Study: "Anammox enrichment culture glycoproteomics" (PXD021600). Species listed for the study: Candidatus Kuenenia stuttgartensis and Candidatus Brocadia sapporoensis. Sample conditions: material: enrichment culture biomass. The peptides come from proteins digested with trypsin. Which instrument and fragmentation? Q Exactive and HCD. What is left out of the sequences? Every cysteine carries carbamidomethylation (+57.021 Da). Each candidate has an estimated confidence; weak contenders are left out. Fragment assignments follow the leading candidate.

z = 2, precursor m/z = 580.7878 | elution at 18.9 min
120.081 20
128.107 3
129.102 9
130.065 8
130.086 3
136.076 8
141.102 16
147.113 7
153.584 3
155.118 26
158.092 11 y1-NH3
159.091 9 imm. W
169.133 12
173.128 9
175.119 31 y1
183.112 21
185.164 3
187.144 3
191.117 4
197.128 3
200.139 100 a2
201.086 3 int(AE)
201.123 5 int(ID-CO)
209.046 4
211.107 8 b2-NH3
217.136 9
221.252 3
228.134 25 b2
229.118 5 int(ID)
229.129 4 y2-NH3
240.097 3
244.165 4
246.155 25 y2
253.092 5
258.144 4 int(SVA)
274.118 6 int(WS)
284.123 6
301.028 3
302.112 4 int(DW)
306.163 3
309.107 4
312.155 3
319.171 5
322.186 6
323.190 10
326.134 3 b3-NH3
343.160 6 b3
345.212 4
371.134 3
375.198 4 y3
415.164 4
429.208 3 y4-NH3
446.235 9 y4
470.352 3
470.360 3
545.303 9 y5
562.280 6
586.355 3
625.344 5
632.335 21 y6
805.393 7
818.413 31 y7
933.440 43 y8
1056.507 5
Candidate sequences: {"NIDWSVAEAR": 0.99}
PTMs: none
Matched intensity: 58%
Bonds covered: 8 of 9
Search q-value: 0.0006
Source protein: superoxide dismutase (sod, Q1PY88)
Position in protein: 218-227
Species: Kuenenia stuttgartiensis
Measured neutral mass: 1159.561 Da